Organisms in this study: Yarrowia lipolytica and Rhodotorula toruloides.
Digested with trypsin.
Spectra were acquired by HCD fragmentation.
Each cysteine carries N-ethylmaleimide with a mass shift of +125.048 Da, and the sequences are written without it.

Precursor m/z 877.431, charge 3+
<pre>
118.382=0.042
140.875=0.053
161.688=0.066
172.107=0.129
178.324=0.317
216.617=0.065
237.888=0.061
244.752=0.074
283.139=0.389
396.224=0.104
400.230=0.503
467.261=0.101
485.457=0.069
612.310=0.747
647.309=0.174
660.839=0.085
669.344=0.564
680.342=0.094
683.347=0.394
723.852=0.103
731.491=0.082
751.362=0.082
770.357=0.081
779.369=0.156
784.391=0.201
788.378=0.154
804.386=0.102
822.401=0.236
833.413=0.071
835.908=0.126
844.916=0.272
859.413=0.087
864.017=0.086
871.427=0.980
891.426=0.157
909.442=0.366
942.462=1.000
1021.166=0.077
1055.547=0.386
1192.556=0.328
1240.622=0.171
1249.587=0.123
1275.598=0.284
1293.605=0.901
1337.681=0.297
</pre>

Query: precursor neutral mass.
2629.271 Da. Working: subtract the proton mass 1.00728 from the m/z, then multiply by 3.

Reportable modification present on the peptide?
No reportable modification.

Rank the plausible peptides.
EIASAAHAASPADTPGQLASTAPDGPAR (secure)

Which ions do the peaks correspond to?
172.107 = y3++; 283.139 = internal PGQ; 396.224 = internal PGQL; 400.230 = y4; 467.261 = internal PGQLA; 612.310 = y6; 647.309 = b14++; 669.344 = y14++; 680.342 = b7; 683.347 = y7; 779.369 = b17-H2O++; 784.391 = y8; 788.378 = b17++; 835.908 = b18-H2O++; 844.916 = b18++; 871.427 = y9; 891.426 = b10-H2O; 909.442 = b10; 942.462 = y10; 1055.547 = y11; 1192.556 = b13; 1240.622 = y13; 1275.598 = b14-H2O; 1293.605 = b14; 1337.681 = y14